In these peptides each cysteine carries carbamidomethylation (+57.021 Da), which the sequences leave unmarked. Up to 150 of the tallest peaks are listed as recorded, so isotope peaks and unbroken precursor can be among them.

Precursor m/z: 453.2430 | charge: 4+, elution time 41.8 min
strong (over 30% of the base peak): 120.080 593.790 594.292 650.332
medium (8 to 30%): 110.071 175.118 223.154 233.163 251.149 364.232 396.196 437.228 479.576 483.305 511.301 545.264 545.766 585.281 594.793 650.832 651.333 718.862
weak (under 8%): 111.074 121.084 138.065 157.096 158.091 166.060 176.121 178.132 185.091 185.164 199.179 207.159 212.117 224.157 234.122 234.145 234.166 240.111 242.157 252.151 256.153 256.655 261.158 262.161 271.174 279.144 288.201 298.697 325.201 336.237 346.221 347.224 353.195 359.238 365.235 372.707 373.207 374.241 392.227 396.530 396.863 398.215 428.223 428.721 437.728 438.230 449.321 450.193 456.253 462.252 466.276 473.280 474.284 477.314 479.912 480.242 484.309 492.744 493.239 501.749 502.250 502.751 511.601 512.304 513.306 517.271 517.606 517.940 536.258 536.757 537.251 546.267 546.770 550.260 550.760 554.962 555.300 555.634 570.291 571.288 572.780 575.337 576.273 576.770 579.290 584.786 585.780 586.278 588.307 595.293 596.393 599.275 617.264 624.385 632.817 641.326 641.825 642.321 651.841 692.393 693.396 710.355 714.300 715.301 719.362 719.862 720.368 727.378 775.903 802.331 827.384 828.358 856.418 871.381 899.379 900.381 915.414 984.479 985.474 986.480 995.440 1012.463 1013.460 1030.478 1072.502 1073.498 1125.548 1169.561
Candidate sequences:
#1 FILHIPSEERDNAIR (confidence 99%)
Formula: C80H128N24O24; Calculated mass: 1808.9533 Da; Species: Homo sapiens; Precursor neutral mass: 1808.943 Da; Residues whose order the peaks leave open: none
Interpreted peaks:
- 110.071: H immonium
- 111.074: H immonium+i
- 120.080: F immonium
- 121.084: F immonium+i
- 157.096: internal PS-CO
- 158.091: y1-NH3
- 175.118: y1
- 176.121: y1+i
- 185.091: internal PS
- 223.154: internal LH-CO
- 224.157: internal LH-CO+i
- 233.163: a2
- 234.166: a2+i
- 251.149: internal LH
- 252.151: internal LH+i
- 256.153: b4^2
- 256.655: b4^2+i
- 261.158: b2
- 262.161: b2+i
- 271.174: y2-NH3
- 288.201: y2
- 359.238: y3
- 364.232: internal ILH
- 365.235: internal ILH+i
- 372.707: y6^2
- 373.207: y6^2+i
- 374.241: b3
- 396.196: y10^3
- 396.530: y10^3+i
- 396.863: y10^3+2i
- 428.223: y7-H2O^2
- 428.721: y7-H2O^2+i
- 437.228: y7^2
- 437.728: y7^2+i
- 438.230: y7^2+2i
- 456.253: y4-NH3
- 473.280: y4
- 474.284: y4+i
- 477.314: internal ILHI
- 479.576: y12^3
- 479.912: y12^3+i
- 480.242: y12^3+2i
- 483.305: a4
- 484.309: a4+i
- 492.744: y8-H2O^2
- 493.239: y8-NH3^2
- 501.749: y8^2
- 502.250: y8^2+i
- 502.751: y8^2+2i
- 511.301: b4
- 512.304: b4+i
- 513.306: b4+2i
- 517.271: y13^3
- 517.606: y13^3+i
- 517.940: y13^3+2i
- 536.258: y9-H2O^2
- 536.757: y9-H2O^2+i
- 545.264: y9^2
- 545.766: y9^2+i
- 546.267: y9^2+2i
- 546.770: y9^2+3i
- 554.962: y14^3
- 555.300: y14^3+i
- 555.634: y14^3+2i
- 570.291: y5-H2O
- 584.786: y10-H2O^2
- 585.281: y10-NH3^2
- 585.780: y10-NH3^2+i
- 586.278: y10-NH3^2+2i
- 588.307: y5
- 593.790: y10^2
- 594.292: y10^2+i
- 594.793: y10^2+2i
- 595.293: y10^2+3i
- 599.275: internal PSEER
- 624.385: b5
- 641.326: y11-H2O^2
- 641.825: y11-NH3^2
- 650.332: y11^2
- 650.832: y11^2+i
- 651.333: y11^2+2i
- 651.841: y11^2+3i
- 710.355: y12-NH3^2
- 714.300: internal PSEERD
- 715.301: internal PSEERD+i
- 718.862: y12^2
- 719.362: y12^2+i
- 719.862: y12^2+2i
- 720.368: y12^2+3i
- 727.378: y6-NH3
- 856.418: y7-NH3
- 984.479: y8-H2O
- 985.474: y8-H2O+i
- 986.480: y8-H2O+2i
- 1072.502: y9-NH3
- 1073.498: y9-NH3+i

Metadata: The analysed material came from Homo sapiens. The digestion used trypsin. Fragment ions were generated by HCD.